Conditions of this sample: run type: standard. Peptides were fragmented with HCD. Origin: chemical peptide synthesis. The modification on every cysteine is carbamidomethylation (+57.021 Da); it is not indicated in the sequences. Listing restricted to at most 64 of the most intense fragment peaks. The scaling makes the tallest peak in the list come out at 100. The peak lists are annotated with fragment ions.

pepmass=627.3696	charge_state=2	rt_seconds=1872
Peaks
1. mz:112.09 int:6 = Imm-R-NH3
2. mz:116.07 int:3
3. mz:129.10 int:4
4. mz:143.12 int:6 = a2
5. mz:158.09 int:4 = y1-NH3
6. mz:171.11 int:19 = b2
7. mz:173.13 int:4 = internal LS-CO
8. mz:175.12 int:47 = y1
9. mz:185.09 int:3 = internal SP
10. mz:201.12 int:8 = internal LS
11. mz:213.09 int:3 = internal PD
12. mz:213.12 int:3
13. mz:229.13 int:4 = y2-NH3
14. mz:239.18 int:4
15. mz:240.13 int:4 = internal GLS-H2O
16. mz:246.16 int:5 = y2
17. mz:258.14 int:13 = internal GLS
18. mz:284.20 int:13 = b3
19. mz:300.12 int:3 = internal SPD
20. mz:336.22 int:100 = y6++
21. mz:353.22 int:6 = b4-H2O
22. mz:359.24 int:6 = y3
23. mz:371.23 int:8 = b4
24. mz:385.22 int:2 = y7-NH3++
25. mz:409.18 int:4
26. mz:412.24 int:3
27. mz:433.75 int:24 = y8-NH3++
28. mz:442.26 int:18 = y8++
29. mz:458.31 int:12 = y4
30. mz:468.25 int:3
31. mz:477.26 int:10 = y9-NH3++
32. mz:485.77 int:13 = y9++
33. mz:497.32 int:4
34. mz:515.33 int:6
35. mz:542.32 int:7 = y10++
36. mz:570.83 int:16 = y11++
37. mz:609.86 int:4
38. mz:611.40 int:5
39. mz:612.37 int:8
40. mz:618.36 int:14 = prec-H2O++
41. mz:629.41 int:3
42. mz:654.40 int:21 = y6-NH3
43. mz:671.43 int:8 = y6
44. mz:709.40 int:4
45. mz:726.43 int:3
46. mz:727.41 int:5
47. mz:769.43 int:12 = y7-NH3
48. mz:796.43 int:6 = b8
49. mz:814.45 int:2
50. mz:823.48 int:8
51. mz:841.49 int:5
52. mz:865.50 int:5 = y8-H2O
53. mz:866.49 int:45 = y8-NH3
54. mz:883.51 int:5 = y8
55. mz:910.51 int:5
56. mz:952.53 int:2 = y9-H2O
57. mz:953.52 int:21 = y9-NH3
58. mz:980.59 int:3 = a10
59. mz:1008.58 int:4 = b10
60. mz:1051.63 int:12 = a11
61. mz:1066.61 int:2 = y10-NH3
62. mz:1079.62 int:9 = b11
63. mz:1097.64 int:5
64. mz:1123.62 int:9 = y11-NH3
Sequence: LGLSPDGRVLAR
Chance of being right: 0.99
Mods: none
Calculated mass: 1252.7252 Da
Error: -0.4 ppm
Bond coverage: 9 of 11
Measured neutral mass: 1252.725 Da